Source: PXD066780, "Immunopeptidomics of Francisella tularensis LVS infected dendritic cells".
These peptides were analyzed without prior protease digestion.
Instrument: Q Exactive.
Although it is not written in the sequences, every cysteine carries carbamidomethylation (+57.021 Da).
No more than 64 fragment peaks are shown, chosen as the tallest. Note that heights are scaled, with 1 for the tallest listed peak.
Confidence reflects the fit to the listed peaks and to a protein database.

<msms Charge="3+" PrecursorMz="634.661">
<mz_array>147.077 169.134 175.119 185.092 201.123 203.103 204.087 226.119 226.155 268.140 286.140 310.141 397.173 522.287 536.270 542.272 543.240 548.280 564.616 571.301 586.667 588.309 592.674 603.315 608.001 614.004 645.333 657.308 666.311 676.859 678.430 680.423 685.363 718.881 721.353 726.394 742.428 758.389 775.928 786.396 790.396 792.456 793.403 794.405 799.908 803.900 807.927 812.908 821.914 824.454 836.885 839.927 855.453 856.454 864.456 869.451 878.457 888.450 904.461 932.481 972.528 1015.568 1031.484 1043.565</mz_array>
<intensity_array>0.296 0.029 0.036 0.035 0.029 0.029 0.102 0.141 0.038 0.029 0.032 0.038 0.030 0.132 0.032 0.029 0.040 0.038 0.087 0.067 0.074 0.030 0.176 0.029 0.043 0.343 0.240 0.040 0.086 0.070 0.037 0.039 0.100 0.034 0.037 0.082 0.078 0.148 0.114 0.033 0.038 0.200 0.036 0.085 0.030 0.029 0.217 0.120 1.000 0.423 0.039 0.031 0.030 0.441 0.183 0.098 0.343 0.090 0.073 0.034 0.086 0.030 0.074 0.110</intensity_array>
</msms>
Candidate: [Gln->pyro-Glu]-QRKGVKYEAPQTTDGLAG
Confidence in the match: 0.90
Runners-up: none
Modified residues: cyclisation to pyroglutamate on the N-terminus; Formula: C82H132N24O28; Matched intensity: 37%; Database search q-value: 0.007; From protein: Target of Myb1 membrane trafficking protein (Tom1, O88746); Protein positions: 380-397; Organism: Mus musculus; Measured neutral mass: 1900.961 Da
Annotation: 147.08 (y2), 268.14 (b2), 286.14 (internal DGL), 522.29 (b9^2+), 543.24 (internal PQTTD), 676.86 (b12-NH3^2+), 680.42 (b6), 685.36 (b12^2+), 793.40 (b14^2+), 812.91 (b15-H2O^2+), 821.91 (b15^2+), 869.45 (b16-H2O^2+), 878.46 (b16^2+), 972.53 (b8), 1015.57 (a9), 1043.57 (b9)